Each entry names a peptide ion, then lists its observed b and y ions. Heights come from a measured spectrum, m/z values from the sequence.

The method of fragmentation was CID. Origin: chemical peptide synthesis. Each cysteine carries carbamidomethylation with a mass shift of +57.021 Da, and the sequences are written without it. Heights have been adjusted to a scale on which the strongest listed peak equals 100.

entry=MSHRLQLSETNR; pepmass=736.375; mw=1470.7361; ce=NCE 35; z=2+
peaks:
{219.08, 1%} <b(2)+>
{289.16, 4%} <y(2)+>
{356.14, 13%} <b(3)+>
{360.19, 1%} <y(6)++>
{377.19, 1%} <b(6)++>
{390.21, 51%} <y(3)+>
{424.22, 3%} <y(7)++>
{433.74, 2%} <b(7)++>
{477.25, 6%} <b(8)++>
{480.76, 1%} <y(8)++>
{512.24, 32%} <b(4)+>
{519.25, 11%} <y(4)+>
{541.77, 7%} <b(9)++>
{558.81, 13%} <y(9)++>
{592.30, 9%} <b(10)++>
{606.28, 41%} <y(5)+>
{625.32, 14%} <b(5)+>
{627.34, 38%} <y(10)++>
{649.32, 15%} <b(11)++>
{670.86, 14%} <y(11)++>
{719.37, 97%} <y(6)+>
{753.38, 24%} <b(6)+>
{847.43, 40%} <y(7)+>
{866.47, 37%} <b(7)+>
{953.50, 10%} <b(8)+>
{960.51, 100%} <y(8)+>
{1082.54, 97%} <b(9)+>
{1116.61, 1%} <y(9)+>
{1183.59, 9%} <b(10)+>
{1253.67, 3%} <y(10)+>
{1297.63, 47%} <b(11)+>
{1340.70, 1%} <y(11)+>

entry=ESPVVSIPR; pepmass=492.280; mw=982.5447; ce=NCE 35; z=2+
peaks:
{175.12, 2%} <y(1)+>
{217.08, 2%} <b(2)+>
{272.17, 43%} <y(2)+>
{286.18, 1%} <y(5)++>
{314.13, 1%} <b(3)+>
{384.24, 93%} <y(7)++>
{385.26, 21%} <y(3)+>
{413.20, 3%} <b(4)+>
{427.76, 2%} <y(8)++>
{472.29, 100%} <y(4)+>
{512.27, 7%} <b(5)+>
{571.36, 25%} <y(5)+>
{599.30, 3%} <b(6)+>
{670.42, 2%} <y(6)+>
{712.39, 3%} <b(7)+>
{767.48, 9%} <y(7)+>
{809.44, 1%} <b(8)+>
{854.51, 1%} <y(8)+>

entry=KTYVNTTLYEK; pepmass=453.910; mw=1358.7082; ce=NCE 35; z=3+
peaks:
{147.11, 11%} <y(1)+>
{197.11, 2%} <b(3)++>
{220.11, 3%} <y(3)++>
{230.15, 3%} <b(2)+>
{276.16, 19%} <y(2)+>
{276.66, 19%} <y(4)++>
{303.67, 7%} <b(5)++>
{327.18, 13%} <y(5)++>
{354.19, 26%} <b(6)++>
{377.70, 10%} <y(6)++>
{393.21, 19%} <b(3)+>
{404.71, 37%} <b(7)++>
{439.22, 96%} <y(3)+>
{461.26, 13%} <b(8)++>
{484.26, 4%} <y(8)++>
{492.28, 28%} <b(4)+>
{542.79, 10%} <b(9)++>
{552.30, 100%} <y(4)+>
{565.79, 6%} <y(9)++>
{606.32, 32%} <b(5)+>
{607.31, 53%} <b(10)++>
{616.31, 12%} <y(10)++>
{653.35, 32%} <y(5)+>
{707.37, 20%} <b(6)+>
{754.40, 14%} <y(6)+>
{808.42, 9%} <b(7)+>
{868.44, 1%} <y(7)+>

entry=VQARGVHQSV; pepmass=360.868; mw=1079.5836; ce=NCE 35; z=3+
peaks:
{118.09, 3%} <y(1)+>
{205.12, 4%} <y(2)+>
{228.13, 16%} <b(2)+>
{228.14, 16%} <b(4)++>
{235.62, 1%} <y(4)++>
{256.65, 1%} <b(5)++>
{285.16, 1%} <y(5)++>
{299.17, 1%} <b(3)+>
{313.67, 1%} <y(6)++>
{333.18, 3%} <y(3)+>
{374.71, 9%} <b(7)++>
{391.72, 2%} <y(7)++>
{427.24, 100%} <y(8)++>
{438.74, 12%} <b(8)++>
{455.27, 1%} <b(4)+>
{470.24, 1%} <y(4)+>
{482.26, 35%} <b(9)++>
{491.26, 71%} <y(9)++>
{512.29, 1%} <b(5)+>
{569.30, 1%} <y(5)+>
{611.36, 1%} <b(6)+>
{626.33, 1%} <y(6)+>
{748.42, 1%} <b(7)+>
{782.43, 1%} <y(7)+>